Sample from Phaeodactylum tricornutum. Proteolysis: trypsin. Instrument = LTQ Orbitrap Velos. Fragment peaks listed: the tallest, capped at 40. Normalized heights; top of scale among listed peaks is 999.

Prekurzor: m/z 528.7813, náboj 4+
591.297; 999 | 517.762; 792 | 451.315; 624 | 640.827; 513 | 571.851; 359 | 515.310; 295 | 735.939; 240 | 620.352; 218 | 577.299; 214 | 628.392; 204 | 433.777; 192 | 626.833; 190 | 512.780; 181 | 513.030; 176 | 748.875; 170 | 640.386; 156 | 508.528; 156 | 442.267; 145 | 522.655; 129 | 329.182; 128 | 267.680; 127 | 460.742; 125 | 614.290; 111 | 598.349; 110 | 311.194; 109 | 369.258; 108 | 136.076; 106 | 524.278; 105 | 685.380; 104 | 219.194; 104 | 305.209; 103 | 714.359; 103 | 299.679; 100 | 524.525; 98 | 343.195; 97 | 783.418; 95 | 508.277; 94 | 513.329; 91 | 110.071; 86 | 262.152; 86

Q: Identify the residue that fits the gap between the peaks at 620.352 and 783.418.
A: gap=163.066; residue=tyrosine (Y); residue mass=163.063

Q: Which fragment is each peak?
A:
451.315	y1 +K[iTRAQ8plex]
598.349	y2 +M[Oxidation]
299.679	y2++
685.380	y3 +S
343.195	y3++
620.352	b3 +[iTRAQ8plex]-SLD
783.418	b4 +Y
460.742	b5++ +H
517.762	b6++ +N
591.297	b7++ +F
640.827	b8++ +V
714.359	b9++ +F
267.680	y2-CH4SO++
311.194	y3-CH4SO++
748.875	b10-H2O++
512.780	precursor-CH4SO++++
524.278	precursor-H2O++++
524.525	precursor-NH3++++
110.071	imm(H)
136.076	imm(Y)
305.209	intact tag
513.030	precursor-CH4SO++++ M+1

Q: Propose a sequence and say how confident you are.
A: [iTRAQ8plex]-SLDYHNFVFSM[Oxidation]K[iTRAQ8plex]
Confidence in the match: secure, 99%

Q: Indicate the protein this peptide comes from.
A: 4-hydroxy-3-methylbut-2-en-1-yl diphosphate synthase (ferredoxin), chloroplastic (HDS, B6DX96), residues 267 to 278; it is shared, with other genes numbering 1.

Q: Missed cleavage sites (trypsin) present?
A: None were missed.

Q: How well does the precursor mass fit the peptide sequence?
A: m/z (calc) = 528.7816; error = -0.5 ppm.

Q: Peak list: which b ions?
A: b3, b4, b5, b6, b7, b8 and b9.